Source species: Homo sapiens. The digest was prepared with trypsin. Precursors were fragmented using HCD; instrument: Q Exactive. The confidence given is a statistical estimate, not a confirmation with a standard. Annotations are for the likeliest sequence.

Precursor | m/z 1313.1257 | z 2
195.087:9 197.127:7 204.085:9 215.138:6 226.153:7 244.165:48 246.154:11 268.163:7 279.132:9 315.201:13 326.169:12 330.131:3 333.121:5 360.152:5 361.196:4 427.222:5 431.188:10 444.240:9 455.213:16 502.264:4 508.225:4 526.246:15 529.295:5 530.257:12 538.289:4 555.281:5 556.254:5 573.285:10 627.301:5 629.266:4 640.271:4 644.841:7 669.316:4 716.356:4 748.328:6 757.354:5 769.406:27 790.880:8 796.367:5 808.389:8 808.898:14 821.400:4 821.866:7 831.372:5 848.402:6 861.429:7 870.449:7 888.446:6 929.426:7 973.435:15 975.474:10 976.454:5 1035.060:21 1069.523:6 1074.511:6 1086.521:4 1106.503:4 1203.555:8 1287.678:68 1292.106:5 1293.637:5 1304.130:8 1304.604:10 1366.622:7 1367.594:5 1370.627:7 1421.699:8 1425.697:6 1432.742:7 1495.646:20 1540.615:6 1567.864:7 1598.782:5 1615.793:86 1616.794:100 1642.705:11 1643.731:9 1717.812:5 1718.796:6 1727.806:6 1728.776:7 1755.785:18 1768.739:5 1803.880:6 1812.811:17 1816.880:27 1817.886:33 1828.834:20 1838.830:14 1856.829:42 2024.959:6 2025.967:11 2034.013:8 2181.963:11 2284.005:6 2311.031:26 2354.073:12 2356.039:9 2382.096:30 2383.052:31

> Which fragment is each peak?
244.17 is y2 +PK, 315.20 is y3 +A, 444.24 is y4 +E, 573.29 is y5 +E, 769.41 is y7 +PV, 870.45 is y8 +T, 848.40 is b8, 1074.51 is b10 +PE, 1203.56 is b11 +E, 1366.62 is b12 +Y, 1495.65 is b13 +E, 748.33 is b13²⁺, 1642.71 is b14 +F, 821.87 is b14²⁺, 1755.79 is b15 +L, 1856.83 is b16 +T, 2311.03 is b20, 2382.10 is b21 +A, 226.15 is y2-H2O, 427.22 is y4-NH3, 555.28 is y5-H2O, 556.25 is y5-NH3, 831.37 is b8-NH3, 1838.83 is b16-H2O, 1727.81 is a15, 1304.13 is precursor-H2O²⁺, 1304.60 is precursor-NH3²⁺, 326.17 is int(PVE), 330.13 is int(EEA), 455.21 is int(PVEE), 526.25 is int(PVEEA)

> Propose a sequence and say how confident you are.
#1 MVGSYGPRPEEYEFLTPVEEAPK 99%

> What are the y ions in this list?
y2, y3, y4, y5, y7 and y8.

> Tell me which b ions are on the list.
b8, b10, b11, b12, b13, b14, b15, b16, b20 and b21.

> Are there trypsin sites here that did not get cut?
None were missed.

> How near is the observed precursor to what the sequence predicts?
The theoretical m/z is 1313.1307, which gives an error of -3.8 ppm.